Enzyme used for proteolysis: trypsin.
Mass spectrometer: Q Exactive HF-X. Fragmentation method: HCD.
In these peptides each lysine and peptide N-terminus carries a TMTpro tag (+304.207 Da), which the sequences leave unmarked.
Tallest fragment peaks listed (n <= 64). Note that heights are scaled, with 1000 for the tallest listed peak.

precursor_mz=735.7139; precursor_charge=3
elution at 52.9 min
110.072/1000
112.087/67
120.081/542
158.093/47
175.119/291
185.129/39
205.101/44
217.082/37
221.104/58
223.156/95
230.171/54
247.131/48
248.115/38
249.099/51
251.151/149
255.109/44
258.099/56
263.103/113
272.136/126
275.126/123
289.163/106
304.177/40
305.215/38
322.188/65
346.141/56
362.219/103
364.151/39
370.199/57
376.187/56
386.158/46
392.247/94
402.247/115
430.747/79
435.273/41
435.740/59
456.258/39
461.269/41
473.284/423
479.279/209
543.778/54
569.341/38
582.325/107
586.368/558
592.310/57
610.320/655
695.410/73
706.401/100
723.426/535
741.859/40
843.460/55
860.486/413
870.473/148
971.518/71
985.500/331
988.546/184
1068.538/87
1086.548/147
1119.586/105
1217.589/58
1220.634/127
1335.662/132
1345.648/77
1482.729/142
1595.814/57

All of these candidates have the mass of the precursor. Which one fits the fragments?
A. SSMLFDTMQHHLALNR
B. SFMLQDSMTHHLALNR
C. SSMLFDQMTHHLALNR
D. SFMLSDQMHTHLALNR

(A)
The b and y ions that match come to 23 for A, 13 for B, 20 for C and 14 for D.

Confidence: near certain
Interpreted peaks: y1 = 175.119 | y2 = 289.163 | y3 = 402.247 | y4 = 473.284 | y5 = 586.368 | y6 = 723.426 | y6++ = 362.219 | y7 = 860.486 | y7++ = 430.747 | y8 = 988.546 | y9 = 1119.586 | y10 = 1220.634 | y11 = 1335.662 | y13 = 1595.814 | b1 = 392.247 | b2 = 479.279 | b3 = 610.320 | b5 = 870.473 | b6 = 985.500 | b7 = 1086.548 | b8 = 1217.589 | b9 = 1345.648 | b10++ = 741.859 | y1-NH3 = 158.093 | y2-NH3 = 272.136 | y4-NH3 = 456.258 | y5-NH3 = 569.341 | y6-NH3 = 706.401 | y7-NH3 = 843.460 | y8-NH3 = 971.518 | b2-H2O = 461.269 | b3-H2O = 592.310 | b7-H2O = 1068.538 | a3 = 582.325 | int LA = 185.129 | int DT = 217.082 | int HL-CO = 223.156 | int HH-CO = 247.131 | int HL = 251.151 | int FD = 263.103 | int HH = 275.126 | int HLA = 322.188 | int FDT-H2O = 346.141 | int FDT = 364.151 | int LFD = 376.187 | int HLAL = 435.273 | imm. H = 110.072 | imm. R-NH3 = 112.087 | imm. F = 120.081 | tag ion = 305.215